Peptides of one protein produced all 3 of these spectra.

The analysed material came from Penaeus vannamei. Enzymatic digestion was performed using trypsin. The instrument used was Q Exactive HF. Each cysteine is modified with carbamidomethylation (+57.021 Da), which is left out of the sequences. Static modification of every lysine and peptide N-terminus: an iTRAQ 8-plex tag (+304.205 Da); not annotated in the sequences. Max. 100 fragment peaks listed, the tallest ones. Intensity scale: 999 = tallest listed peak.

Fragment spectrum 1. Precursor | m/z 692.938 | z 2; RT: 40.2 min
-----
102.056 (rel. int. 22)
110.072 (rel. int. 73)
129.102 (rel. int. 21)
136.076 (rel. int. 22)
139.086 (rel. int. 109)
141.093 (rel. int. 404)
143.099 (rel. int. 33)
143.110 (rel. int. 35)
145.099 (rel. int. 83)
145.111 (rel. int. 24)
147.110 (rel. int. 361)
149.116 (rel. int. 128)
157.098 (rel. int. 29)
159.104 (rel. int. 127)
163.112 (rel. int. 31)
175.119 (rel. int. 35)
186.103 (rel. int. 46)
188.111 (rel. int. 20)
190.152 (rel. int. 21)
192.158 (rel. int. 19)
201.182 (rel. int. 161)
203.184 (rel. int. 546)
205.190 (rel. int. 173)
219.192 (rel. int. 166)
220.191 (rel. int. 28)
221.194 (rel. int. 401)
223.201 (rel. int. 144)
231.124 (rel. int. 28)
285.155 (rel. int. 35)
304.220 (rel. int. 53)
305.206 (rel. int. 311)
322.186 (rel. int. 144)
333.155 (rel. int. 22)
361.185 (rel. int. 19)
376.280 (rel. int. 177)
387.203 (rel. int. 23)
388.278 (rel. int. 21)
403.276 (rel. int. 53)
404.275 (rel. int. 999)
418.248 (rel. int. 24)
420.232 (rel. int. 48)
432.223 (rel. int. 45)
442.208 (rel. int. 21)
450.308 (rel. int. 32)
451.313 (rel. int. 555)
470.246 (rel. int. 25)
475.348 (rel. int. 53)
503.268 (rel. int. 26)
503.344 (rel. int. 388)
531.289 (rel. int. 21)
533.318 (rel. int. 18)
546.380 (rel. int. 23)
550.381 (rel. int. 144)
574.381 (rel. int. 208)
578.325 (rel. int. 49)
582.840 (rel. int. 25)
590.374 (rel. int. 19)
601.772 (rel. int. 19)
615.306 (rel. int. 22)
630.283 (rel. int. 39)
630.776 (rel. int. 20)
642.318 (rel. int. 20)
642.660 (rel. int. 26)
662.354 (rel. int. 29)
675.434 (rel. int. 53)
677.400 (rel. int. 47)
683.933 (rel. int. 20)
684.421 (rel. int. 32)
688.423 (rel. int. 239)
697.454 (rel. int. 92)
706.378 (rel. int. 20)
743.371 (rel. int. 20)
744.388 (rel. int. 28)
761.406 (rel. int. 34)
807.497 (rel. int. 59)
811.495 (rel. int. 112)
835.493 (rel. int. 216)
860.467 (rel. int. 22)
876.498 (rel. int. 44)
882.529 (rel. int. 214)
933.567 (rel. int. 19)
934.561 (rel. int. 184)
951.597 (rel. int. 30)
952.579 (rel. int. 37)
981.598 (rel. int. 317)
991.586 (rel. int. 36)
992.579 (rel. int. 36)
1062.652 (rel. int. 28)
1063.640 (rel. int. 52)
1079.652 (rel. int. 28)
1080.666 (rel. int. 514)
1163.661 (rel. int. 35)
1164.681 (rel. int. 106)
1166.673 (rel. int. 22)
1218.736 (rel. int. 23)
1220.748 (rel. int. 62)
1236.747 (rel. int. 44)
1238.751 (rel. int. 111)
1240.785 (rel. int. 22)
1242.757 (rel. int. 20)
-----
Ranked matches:
1. VVANFVK, confident, 99%
Fragment ions:
internal-VAN: 285.16
internal-ANF: 333.16
internal-NFV: 361.19
a1+: 376.28
b1+: 404.28
internal-VANF: 432.22
y1+: 451.31
a2+: 475.35
b2+: 503.34
a3+: 546.38
y2+: 550.38
b3+: 574.38
precursor-H2O++: 683.93
precursor-NH3++: 684.42
b4+: 688.42
y3+: 697.45
a5+: 807.50
y4+: 811.50
b5+: 835.49
y5+: 882.53
b6+: 934.56
y6+: 981.60

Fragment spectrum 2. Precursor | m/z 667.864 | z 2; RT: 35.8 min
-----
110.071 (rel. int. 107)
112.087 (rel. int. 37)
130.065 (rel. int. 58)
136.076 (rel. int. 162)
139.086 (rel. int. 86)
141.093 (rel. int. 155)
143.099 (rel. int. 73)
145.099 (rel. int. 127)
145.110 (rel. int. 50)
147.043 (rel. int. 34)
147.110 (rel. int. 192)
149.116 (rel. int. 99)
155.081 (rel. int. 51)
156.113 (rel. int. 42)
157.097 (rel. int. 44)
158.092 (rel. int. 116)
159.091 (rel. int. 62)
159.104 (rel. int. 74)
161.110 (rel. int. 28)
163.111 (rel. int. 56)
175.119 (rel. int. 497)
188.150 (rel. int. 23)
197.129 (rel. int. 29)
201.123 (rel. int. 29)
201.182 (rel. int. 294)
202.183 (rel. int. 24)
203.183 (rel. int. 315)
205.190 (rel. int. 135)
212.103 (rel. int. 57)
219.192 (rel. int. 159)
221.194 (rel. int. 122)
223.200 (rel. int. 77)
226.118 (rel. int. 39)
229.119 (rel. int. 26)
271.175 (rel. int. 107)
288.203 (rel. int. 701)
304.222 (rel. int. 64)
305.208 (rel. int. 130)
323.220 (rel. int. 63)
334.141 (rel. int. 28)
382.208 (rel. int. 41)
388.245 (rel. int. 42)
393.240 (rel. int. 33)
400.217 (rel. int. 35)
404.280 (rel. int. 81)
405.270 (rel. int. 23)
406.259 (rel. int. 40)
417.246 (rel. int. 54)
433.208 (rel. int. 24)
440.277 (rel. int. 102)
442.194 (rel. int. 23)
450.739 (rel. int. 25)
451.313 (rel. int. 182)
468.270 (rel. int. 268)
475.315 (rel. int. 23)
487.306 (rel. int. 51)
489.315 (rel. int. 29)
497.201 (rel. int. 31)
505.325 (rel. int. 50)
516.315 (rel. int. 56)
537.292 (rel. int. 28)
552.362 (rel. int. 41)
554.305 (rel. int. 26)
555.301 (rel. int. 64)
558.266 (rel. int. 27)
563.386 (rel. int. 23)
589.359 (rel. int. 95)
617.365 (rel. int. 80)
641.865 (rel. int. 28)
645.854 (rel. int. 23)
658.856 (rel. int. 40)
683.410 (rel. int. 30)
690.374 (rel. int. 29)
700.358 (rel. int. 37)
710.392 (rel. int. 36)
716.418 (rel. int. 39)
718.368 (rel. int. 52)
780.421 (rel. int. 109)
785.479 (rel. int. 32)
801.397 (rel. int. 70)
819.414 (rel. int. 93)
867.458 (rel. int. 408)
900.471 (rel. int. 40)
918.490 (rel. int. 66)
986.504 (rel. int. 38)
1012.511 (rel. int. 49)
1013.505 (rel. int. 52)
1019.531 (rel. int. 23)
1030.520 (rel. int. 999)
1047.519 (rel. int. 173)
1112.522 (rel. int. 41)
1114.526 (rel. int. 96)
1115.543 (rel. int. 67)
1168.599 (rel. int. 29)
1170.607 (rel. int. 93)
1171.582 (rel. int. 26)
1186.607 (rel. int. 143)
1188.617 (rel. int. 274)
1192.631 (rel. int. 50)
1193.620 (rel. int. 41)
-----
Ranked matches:
1. YSYTVELR, confident, 99%
Fragment ions:
immonium R-NH3: 112.09
immonium Y: 136.08
y1-NH3+: 158.09
y1+: 175.12
y2-NH3+: 271.18
y2+: 288.20
y6-NH3++: 382.21
y3-NH3+: 400.22
y3+: 417.25
a1+: 440.28
b1+: 468.27
y4+: 516.32
b2-H2O+: 537.29
b2+: 555.30
y5+: 617.37
precursor-H2O++: 658.86
a3+: 690.37
b3-H2O+: 700.36
b3+: 718.37
y6+: 780.42
b4-H2O+: 801.40
b4+: 819.41
y7+: 867.46
b5-H2O+: 900.47
b5+: 918.49
a6+: 1019.53
b6+: 1047.52

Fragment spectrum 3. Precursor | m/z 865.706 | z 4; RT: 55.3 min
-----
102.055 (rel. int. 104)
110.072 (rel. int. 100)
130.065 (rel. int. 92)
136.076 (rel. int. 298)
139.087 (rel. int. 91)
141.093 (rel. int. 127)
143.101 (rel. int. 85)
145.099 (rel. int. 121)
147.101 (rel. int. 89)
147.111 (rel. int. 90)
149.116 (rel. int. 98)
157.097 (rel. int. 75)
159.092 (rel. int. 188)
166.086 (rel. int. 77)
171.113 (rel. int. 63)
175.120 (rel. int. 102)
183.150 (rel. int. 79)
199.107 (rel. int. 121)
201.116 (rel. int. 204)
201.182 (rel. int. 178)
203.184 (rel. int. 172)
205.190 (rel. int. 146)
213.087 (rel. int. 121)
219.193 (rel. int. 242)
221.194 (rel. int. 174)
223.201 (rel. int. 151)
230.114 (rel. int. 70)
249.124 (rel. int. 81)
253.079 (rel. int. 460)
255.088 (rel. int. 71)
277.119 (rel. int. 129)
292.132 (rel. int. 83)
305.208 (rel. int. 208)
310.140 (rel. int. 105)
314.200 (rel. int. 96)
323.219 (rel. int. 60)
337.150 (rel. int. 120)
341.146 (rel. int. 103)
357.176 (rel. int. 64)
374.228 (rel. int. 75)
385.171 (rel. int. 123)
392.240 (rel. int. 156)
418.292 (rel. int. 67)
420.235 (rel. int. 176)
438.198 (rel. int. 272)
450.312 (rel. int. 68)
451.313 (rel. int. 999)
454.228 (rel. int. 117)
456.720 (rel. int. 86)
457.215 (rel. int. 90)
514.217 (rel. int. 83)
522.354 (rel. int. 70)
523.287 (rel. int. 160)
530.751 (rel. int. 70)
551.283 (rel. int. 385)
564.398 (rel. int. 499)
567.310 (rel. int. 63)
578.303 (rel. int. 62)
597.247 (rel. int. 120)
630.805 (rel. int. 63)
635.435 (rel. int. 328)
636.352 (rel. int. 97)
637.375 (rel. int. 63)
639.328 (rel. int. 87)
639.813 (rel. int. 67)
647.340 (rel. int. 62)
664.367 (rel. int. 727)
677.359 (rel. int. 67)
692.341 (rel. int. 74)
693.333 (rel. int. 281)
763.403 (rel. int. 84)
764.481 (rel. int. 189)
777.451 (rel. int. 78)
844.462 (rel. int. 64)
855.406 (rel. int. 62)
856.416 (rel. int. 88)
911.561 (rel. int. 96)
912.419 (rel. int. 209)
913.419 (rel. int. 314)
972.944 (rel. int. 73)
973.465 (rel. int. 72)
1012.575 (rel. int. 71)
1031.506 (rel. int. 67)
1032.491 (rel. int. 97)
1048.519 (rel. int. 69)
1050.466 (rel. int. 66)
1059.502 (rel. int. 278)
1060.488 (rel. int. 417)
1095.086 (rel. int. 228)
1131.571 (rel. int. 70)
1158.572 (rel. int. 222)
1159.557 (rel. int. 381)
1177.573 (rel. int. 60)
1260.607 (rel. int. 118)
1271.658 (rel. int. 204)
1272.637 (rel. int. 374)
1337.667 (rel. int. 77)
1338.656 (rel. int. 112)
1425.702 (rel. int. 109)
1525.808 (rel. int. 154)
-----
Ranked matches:
1. DTGNYGFVLPPDQIIPTGEETFEALK, confident, 99%
Fragment ions:
immonium E: 102.06
immonium Y: 136.08
internal-PPD: 310.14
internal-PDQ: 341.15
internal-DQI: 357.18
y4-NH3++: 374.23
internal-PTGE: 385.17
a1+: 392.24
b1+: 420.24
internal-PPDQ: 438.20
y1+: 451.31
internal-PDQI: 454.23
internal-PPDQI: 551.28
y2+: 564.40
internal-PDQII: 567.31
b3+: 578.30
y3+: 635.44
y9++: 664.37
b4+: 692.34
y11++: 763.40
y4+: 764.48
b5+: 855.41
y5+: 911.56
b6+: 912.42
a7+: 1031.51
b7+: 1059.50
y17++: 1095.09
b8+: 1158.57
b9+: 1271.66
y11+: 1525.81

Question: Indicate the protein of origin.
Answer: Carboxypeptidase B (C7M84_024973, A0A3R7SYN4).

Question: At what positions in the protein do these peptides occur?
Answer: YSYTVELR (183-190), DTGNYGFVLPPDQIIPTGEETFEALK (191-216), VVANFVK (217-223).

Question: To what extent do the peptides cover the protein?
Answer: Coverage = 41/229 residues = 18%.